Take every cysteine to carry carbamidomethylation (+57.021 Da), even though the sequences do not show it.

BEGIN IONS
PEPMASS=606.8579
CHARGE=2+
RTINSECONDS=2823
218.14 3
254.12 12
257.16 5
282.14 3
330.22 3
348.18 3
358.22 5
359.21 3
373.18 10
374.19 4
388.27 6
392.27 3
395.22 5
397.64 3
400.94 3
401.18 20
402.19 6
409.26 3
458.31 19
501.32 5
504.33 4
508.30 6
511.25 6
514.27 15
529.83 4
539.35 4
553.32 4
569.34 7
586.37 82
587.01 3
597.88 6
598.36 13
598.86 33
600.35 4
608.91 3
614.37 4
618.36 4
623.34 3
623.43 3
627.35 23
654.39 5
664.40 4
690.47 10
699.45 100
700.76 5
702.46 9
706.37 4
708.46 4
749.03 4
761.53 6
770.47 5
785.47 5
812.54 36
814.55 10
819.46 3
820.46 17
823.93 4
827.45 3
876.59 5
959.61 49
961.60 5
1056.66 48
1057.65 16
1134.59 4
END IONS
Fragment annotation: nothing assigned
Interpretation: no peptide assigned

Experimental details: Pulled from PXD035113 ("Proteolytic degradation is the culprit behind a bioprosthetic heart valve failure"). The sample is from Homo sapiens. Leaflet tissue homogenised in T-PER with protease inhibitors, acetone precipitation, urea, DTT/iodoacetamide, trypsin digestion, C18 ZipTip desalting; nanoUHPLC C18 (Bruker Fifteen column), timsTOF Pro DDA-PASEF, positive mode. The proteins were cleaved with trypsin.